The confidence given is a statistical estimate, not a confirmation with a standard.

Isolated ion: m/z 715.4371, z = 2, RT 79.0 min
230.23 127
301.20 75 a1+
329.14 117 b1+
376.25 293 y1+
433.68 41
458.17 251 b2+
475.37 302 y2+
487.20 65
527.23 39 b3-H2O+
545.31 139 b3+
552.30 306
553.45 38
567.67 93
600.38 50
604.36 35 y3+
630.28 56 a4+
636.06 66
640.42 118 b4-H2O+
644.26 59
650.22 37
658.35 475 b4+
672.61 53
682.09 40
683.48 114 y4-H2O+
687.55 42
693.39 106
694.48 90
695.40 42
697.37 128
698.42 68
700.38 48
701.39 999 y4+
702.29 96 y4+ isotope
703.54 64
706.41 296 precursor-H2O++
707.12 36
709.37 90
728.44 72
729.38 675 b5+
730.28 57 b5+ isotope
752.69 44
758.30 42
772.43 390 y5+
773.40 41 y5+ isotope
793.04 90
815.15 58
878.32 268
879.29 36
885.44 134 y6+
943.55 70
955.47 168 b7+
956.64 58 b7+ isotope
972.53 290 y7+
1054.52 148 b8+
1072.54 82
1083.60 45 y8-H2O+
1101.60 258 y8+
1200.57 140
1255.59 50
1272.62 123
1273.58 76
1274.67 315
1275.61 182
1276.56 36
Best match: [TMT6plex]-VESLAPEVK[TMT6plex] - confident
Molecular formula: C59[13C]8H114N12[15N]2O19; Monoisotopic mass: 1428.8594 Da; Precursor error: +0.2 ppm; Matched intensity: 63%; Source protein: Nesprin-1 (SYNE1, Q8NF91); Protein's organism: Homo sapiens; Observed mass: 1428.860 Da; Residues whose order the peaks leave open: none

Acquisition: The sample was sourced from Homo sapiens. Proteolytic enzyme: trypsin. Recorded with CID fragmentation (instrument: Orbitrap Fusion). Low-resolution MS/MS; allow 0.5 m/z on fragment masses.